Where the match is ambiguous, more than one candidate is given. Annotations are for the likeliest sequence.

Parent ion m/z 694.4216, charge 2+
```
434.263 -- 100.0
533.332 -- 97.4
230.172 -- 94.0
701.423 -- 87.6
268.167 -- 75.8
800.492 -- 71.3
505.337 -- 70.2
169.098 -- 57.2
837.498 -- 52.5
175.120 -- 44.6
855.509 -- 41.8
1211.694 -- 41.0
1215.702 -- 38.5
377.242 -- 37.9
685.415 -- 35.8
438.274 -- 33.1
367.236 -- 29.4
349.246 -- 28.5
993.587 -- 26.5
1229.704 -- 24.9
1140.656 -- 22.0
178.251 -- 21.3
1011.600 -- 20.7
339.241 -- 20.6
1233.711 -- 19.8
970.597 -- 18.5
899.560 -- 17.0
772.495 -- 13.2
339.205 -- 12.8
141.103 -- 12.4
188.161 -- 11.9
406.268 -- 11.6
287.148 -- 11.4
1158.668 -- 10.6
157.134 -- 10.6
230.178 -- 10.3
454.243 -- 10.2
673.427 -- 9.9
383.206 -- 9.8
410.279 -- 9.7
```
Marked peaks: none
Candidate: no reliable match

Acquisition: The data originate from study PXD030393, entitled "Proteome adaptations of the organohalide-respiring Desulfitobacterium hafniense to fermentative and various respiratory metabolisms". The sample was sourced from Desulfitobacterium hafniense DCB-2. Experimental condition: strain: DCB-2; material: cells; extract: OFF-Gel peptide fraction; fraction: 12. Proteins were proteolysed with trypsin. Instrument and fragmentation method: Orbitrap Fusion Lumos, HCD.